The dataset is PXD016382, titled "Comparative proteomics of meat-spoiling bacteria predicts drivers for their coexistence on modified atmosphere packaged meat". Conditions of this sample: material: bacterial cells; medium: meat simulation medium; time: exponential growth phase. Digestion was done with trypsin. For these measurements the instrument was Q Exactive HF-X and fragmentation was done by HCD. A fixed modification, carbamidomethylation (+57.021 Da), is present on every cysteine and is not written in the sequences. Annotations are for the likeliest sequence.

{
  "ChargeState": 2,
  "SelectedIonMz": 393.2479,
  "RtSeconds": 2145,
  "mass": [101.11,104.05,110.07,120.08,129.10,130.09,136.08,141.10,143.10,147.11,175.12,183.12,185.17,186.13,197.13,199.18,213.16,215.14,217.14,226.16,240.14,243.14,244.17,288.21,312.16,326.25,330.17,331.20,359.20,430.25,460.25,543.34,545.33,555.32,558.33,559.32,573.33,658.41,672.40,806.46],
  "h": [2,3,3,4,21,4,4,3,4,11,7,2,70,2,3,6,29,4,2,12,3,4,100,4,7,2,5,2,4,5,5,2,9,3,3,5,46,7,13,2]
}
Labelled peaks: 147.11: y1; 244.17: y2; 359.20: y3; 460.25: y4; 573.33: y5; 672.40: y6; 213.16: b2; 326.25: b3; 129.10: y1-H2O; 130.09: y1-NH3; 226.16: y2-H2O; 555.32: y5-H2O; 185.17: a2; 197.13: int. LT-H2O; 215.14: int. LT; 312.16: int. LTD-H2O; 330.17: int. LTD; 101.11: imm. K
Peptide call: LVLTDPK
Estimated confidence: 0.99
Alternative assignments: none in contention
Theoretical neutral mass: 784.4695 Da
Mass error: +15.0 ppm
Matched intensity: 80%
Source protein: Aminotransferase (CKN69_11920, A0A7Z8CWD9)
Protein positions: 252-258
Residues the ladder does not order: none